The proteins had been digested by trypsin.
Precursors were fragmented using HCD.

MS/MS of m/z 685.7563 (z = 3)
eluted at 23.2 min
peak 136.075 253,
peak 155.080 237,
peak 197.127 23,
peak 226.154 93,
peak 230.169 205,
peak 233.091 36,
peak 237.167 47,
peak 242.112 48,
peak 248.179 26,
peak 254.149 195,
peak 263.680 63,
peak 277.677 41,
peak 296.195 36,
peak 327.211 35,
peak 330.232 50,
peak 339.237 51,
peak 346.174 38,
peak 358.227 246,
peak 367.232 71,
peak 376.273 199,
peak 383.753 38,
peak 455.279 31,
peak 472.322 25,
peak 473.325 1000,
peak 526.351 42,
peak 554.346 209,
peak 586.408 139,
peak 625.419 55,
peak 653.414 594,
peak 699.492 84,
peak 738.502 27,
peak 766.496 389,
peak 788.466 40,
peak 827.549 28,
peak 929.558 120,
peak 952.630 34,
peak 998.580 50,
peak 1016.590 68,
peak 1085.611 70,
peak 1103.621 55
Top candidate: [TMT6plex]-QPVVIYSSPGVLLPK[TMT6plex] - tentative / [TMT6plex]-QPVVIYSSPGVILPK[TMT6plex] - tentative
These differ only by I and L, which have the same mass.
Interpreted peaks under the best match:
473.325 y2
653.414 b4
766.496 b5
136.075 immonium Y
358.227 b1
155.080 internal PG
554.346 b3
230.169 whole tag
376.273 y1
254.149 internal PGV
586.408 y3
929.558 b6
699.492 y4
367.232 internal PGVL
1085.611 b8-H2O
1016.590 b7
625.419 a4
1103.621 b8
998.580 b7-H2O
330.232 a1
242.112 internal SPG
237.167 y2^2
526.351 a3
296.195 internal PVV
952.630 y7
455.279 b2
738.502 a5
197.127 internal PV